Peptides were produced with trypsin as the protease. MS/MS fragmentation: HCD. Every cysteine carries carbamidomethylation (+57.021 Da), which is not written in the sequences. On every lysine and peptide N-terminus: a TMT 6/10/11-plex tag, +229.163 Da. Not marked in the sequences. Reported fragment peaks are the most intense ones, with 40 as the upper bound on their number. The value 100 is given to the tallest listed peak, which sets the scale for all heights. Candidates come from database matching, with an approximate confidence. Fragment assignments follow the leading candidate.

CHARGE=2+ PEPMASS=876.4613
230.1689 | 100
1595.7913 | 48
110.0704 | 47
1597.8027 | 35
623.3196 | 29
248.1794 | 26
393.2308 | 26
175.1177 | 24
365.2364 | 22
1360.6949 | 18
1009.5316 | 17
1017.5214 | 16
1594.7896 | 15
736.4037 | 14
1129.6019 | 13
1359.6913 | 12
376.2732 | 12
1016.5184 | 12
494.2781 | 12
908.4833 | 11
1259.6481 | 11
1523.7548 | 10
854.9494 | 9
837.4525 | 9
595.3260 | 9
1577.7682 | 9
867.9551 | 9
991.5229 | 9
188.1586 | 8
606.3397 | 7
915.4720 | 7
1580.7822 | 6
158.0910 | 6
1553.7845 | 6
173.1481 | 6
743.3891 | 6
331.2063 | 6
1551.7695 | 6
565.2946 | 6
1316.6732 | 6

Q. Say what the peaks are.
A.
230.1689: whole tag
110.0704: immonium H
623.3196: b3
393.2308: b1
175.1177: y1
365.2364: a1
1360.6949: y12 M+1
1009.5316: b7
736.4037: b4
1129.6019: y10
1359.6913: y12
1016.5184: y9
494.2781: b2
908.4833: b6
837.4525: b5
595.3260: a3
867.9551: precursor-NH3^2+
991.5229: b7-H2O
915.4720: y8
158.0910: y1-NH3
743.3891: y6
331.2063: y3

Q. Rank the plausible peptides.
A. YTEITATHFQGVR
Probability correct: 99%

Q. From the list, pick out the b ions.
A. b1, b2, b3, b4, b5, b6 and b7.